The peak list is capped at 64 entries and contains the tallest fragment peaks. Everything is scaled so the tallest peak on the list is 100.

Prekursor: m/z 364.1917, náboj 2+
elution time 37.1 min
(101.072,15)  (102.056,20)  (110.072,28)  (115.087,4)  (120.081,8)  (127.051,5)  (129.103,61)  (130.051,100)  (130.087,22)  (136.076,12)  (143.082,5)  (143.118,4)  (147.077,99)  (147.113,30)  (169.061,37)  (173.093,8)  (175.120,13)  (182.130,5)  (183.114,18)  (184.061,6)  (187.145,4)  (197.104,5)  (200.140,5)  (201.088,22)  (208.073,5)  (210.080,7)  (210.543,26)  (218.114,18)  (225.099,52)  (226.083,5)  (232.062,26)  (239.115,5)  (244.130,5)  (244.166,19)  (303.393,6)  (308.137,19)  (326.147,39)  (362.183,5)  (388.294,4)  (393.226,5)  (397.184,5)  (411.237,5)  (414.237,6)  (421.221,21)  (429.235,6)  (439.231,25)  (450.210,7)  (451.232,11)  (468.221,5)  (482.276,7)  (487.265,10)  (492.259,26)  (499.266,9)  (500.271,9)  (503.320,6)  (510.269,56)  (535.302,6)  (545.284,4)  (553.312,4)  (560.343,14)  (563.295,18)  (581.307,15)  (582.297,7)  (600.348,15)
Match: SHTIAAQ (confidence 0.98)
Elemental formula: C30H50N10O11
Calculated monoisotopic mass: 726.3661 Da
Precursor error: +3.8 ppm
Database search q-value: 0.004
From protein: Succinate dehydrogenase [ubiquinone] flavoprotein subunit, mitochondrial (SdhA, Q94523)
Neutral mass: 726.369 Da
Cleavage: one end was not made by the enzyme
Order not fixed by the main ion series: S1-H2
Ion assignments: Imm-Q at 101.072; Imm-H at 110.072; int. AA-CO at 115.087; y1-NH3 at 130.051; int. AA at 143.082; y1 at 147.077; a2 at 197.104; y2-NH3 at 201.088; y2 at 218.114; b2 at 225.099; int. HT at 239.115; b3-H2O at 308.137; b3 at 326.147; a4 at 411.237; b4-H2O at 421.221; b4 at 439.231; a5 at 482.276; b5-H2O at 492.259; b5 at 510.269; a6 at 553.312; b6-H2O at 563.295; b6 at 581.307

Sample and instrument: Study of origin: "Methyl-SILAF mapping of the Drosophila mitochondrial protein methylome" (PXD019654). Species sampled: Drosophila melanogaster. Proteolysis was carried out with trypsin. Fragmentation was carried out by HCD.